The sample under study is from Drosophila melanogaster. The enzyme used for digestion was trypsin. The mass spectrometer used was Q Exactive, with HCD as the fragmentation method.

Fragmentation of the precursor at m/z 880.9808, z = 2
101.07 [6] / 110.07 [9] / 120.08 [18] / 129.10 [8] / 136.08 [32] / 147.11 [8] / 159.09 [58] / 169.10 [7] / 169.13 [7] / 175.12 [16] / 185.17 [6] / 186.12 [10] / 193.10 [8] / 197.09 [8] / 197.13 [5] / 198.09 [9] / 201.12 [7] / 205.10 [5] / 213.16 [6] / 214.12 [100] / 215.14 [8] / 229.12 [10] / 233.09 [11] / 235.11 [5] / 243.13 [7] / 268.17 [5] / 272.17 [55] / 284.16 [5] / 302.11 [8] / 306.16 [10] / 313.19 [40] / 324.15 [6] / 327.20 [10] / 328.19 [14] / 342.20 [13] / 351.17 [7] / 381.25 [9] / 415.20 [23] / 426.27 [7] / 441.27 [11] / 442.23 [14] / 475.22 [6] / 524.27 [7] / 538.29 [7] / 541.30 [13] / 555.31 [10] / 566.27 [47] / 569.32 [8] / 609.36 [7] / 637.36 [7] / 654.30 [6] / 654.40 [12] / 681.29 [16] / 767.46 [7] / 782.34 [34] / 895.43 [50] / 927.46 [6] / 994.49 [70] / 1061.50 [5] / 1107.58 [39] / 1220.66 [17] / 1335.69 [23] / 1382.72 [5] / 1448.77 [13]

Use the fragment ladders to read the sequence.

Charge 2+ and m/z 880.9808 put the neutral mass of the precursor at 1759.947 Da.

For the y series, read from the C-terminus and start from water plus a proton (19.018):
y1 175.12: +156.10 = R
y? 566.27: +391.15 = a gap of unknown composition
y? 681.29: +115.02 = D
y? 782.34: +101.05 = T
y? 895.43: +113.09 = L/I
y? 994.49: +99.06 = V
y? 1107.58: +113.09 = L/I
y? 1220.66: +113.08 = L/I
y? 1335.69: +115.03 = D
y? 1448.77: +113.08 = L/I
From the last y ion to the intact peptide (MH+): 312.18 = tentatively R + R

Take a proton (1.007) as the start and read the b series from the N-terminus:
b2 214.12: +213.11 = a gap that may be G + R, or N + V (this step gives no order)
b3 313.19: +99.07 = V
b4 426.27: +113.08 = L/I
b5 541.30: +115.03 = D
b7 767.46: +226.16 = tentatively L/I + L/I

So far the sequence reads [gap 213.11]VLDLLVLTD[gap 391.15]R, with masses in place of the unread parts. L = Leu or Ile.

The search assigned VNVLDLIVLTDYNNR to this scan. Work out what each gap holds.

The gap of 213.11 is VN, calculated 213.111.
The gap of 391.15 is YNN, calculated 391.149.
Total: 1759.947 Da calculated, 1759.947 Da from the precursor.

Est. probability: 99%
Assignments:
175.12	y1
566.27	y4
681.29	y5
782.34	y6
895.43	y7
994.49	y8
1107.58	y9
1220.66	y10
1335.69	y11
1448.77	y12
214.12	b2
313.19	b3
426.27	b4
541.30	b5
767.46	b7
197.09	b2-NH3
524.27	b5-NH3
637.36	b6-NH3
186.12	a2
185.17	int(VL-CO)
197.13	int(LT-H2O)
201.12	int(LD-CO)
213.16	int(VL)
215.14	int(LT)
229.12	int(LD)
327.20	int(NVL)
328.19	int(VLD)
342.20	int(LDL)
441.27	int(VLDL)
442.23	int(NVLD)
136.08	immonium Y